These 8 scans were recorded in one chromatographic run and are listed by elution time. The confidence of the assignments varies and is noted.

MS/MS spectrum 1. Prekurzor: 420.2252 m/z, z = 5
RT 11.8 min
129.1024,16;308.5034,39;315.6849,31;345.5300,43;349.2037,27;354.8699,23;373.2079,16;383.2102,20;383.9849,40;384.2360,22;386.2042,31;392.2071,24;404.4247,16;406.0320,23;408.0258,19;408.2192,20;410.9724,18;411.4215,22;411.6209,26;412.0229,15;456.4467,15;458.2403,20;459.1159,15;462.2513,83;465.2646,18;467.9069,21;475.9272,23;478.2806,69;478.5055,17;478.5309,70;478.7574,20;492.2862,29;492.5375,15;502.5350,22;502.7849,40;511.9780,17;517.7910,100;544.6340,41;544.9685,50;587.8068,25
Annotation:
- 308.5034: y8 3+
- 349.2037: y6 2+
- 392.2071: b10 3+
- 462.2513: y8 2+
- 587.8068: b10 2+
Call: SVRKESKEETPEVTKVNH [60%]

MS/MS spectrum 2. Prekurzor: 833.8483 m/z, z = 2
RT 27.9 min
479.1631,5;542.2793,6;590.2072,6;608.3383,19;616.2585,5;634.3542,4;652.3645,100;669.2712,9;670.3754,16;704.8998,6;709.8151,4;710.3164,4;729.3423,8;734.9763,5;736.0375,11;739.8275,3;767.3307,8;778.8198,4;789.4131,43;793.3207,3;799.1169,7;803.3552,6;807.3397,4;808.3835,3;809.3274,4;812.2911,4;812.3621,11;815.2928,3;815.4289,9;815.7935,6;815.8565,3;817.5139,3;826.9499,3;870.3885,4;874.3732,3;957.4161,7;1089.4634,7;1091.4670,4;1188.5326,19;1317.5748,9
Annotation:
- 479.1631: y4
- 709.8151: b12 2+
- 710.3164: b12 2+ iso1
- 767.3307: b13 2+
- 793.3207: y7
- 874.3732: b7
- 1089.4634: b9
- 1188.5326: b10
- 1317.5748: b11
Call: MEVEDNRSQVETDD [90%]
Mass error: +1.9 ppm
Bonds covered: 6 of 13
Order taken from the database: M1-R7, S8-Q9

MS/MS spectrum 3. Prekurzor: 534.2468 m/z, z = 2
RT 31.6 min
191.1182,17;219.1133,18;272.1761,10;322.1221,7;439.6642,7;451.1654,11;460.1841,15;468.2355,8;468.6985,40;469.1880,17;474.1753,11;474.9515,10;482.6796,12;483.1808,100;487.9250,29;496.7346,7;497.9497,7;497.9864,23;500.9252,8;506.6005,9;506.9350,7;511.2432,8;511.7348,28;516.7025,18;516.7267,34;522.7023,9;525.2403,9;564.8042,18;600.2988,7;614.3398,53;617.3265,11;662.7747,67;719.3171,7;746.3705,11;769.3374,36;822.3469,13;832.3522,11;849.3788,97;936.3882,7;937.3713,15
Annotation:
- 191.1182: a2
- 219.1133: b2
- 322.1221: b3
- 451.1654: b4
- 460.1841: b8-NH3 2+
- 468.6985: b8 2+
- 525.2403: p-H2O 2+
- 600.2988: y5-NH3
- 617.3265: y5
- 746.3705: y6
- 822.3469: b7
- 832.3522: y7-NH3
- 849.3788: y7
- 936.3882: b8
Call: FACEKNENL [99%]
Mass error: +3.5 ppm
Bonds covered: 5 of 8
Order taken from the database: F1-A2, K5-E7

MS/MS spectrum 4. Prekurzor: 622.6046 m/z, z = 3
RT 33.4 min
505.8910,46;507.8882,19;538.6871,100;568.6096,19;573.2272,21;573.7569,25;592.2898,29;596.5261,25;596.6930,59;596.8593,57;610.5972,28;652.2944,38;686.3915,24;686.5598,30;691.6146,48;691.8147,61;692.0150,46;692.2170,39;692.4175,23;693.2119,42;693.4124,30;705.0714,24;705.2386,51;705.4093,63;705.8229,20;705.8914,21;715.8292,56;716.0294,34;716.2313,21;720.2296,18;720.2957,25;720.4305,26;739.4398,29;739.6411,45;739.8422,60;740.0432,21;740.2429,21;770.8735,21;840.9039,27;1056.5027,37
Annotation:
- 573.2272: y5
- 573.7569: b10 2+
- 720.2957: y6
Call: YTEHQVVSSDFNSDTH [60%]

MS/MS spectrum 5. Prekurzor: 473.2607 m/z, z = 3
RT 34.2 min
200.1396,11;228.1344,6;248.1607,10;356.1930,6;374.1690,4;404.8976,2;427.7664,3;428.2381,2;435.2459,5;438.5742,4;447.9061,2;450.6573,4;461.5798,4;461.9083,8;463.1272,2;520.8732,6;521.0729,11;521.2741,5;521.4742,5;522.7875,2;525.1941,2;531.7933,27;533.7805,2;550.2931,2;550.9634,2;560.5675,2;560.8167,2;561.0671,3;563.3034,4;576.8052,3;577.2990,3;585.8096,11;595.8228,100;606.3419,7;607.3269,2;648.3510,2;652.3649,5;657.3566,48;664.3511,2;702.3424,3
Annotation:
- 200.1396: a2
- 228.1344: b2
- 248.1607: y2
- 356.1930: b3
- 428.2381: b7 2+
- 435.2459: y11 3+
- 522.7875: y9-H2O 2+
- 531.7933: y9 2+
- 563.3034: y5
- 576.8052: b10-H2O 2+
- 577.2990: b10-NH3 2+
- 585.8096: b10 2+
- 595.8228: y10 2+
- 652.3649: y11 2+
- 664.3511: y6
Call: NLQIRETSLDTK [99%]
Mass error: +2.1 ppm
Bonds covered: 6 of 11
Order taken from the database: I4-E6, S8-D10, T11-K12

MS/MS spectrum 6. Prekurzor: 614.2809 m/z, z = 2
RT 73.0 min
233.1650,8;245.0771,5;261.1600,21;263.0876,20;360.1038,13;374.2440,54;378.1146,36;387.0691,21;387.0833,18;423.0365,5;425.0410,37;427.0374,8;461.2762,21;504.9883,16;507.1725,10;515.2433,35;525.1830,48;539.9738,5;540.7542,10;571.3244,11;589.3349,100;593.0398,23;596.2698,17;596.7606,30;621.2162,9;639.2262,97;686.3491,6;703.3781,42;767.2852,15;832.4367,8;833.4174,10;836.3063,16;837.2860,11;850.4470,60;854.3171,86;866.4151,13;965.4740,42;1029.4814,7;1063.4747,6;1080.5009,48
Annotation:
- 233.1650: a2
- 245.0771: y2-H2O
- 261.1600: b2
- 263.0876: y2
- 360.1038: y3-H2O
- 374.2440: b3
- 378.1146: y3
- 461.2762: b4
- 507.1725: y4-H2O
- 525.1830: y4
- 571.3244: b5-H2O
- 589.3349: b5
- 621.2162: y5-H2O
- 639.2262: y5
- 686.3491: b6-NH3
- 703.3781: b6
- 767.2852: y6
- 832.4367: b7-H2O
- 833.4174: b7-NH3
- 836.3063: y7-H2O
- 837.2860: y7-NH3
- 850.4470: b7
- 854.3171: y7
- 965.4740: b8
- 1063.4747: b9-NH3
- 1080.5009: b9
Call: FLLSQNFDDE [98%]
Mass error: +1.4 ppm
Bonds covered: 8 of 9
Order taken from the database: F1-L2

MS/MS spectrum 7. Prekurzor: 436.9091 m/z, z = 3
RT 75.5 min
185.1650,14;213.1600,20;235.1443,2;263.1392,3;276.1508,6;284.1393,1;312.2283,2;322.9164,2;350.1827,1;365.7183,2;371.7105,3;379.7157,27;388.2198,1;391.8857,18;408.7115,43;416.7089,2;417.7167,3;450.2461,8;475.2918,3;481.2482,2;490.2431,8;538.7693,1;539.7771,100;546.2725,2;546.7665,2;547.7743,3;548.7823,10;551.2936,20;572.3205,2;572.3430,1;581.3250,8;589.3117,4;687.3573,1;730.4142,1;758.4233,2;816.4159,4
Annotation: -
Call: none found

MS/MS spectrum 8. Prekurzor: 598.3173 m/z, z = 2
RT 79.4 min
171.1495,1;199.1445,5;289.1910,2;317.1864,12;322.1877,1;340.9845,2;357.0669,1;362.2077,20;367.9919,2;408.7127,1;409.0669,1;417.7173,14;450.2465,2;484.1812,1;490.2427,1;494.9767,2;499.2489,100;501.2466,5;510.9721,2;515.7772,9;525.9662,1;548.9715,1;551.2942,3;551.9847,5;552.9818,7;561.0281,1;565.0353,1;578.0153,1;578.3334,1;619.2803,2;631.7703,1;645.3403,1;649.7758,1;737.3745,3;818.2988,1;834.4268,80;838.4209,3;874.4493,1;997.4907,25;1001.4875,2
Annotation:
- 171.1495: a2
- 199.1445: b2
- 322.1877: y2
- 362.2077: b3
- 408.7127: y6-H2O 2+
- 417.7173: y6 2+
- 450.2465: y3
- 490.2427: y7-H2O 2+
- 499.2489: y7 2+
- 515.7772: b8 2+
- 551.2942: y4
- 645.3403: b5
- 737.3745: y5
- 834.4268: y6
- 874.4493: b7
- 997.4907: y7
Call: VVYPWTQRF [90%]
Mass error: +1.2 ppm
Bonds covered: 7 of 8
Order taken from the database: none

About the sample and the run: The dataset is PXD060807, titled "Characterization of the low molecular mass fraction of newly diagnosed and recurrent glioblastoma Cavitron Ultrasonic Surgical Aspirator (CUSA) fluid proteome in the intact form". Origin (species): Homo sapiens. Experimental condition: material: CUSA fluid from tumor core; clinical group: newly diagnosed glioblastoma; extract: <10 kDa filtrate, intact peptides (FASP); pooling: pooled across patients. No protease was added before measurement. Spectra were acquired on LTQ Orbitrap Elite.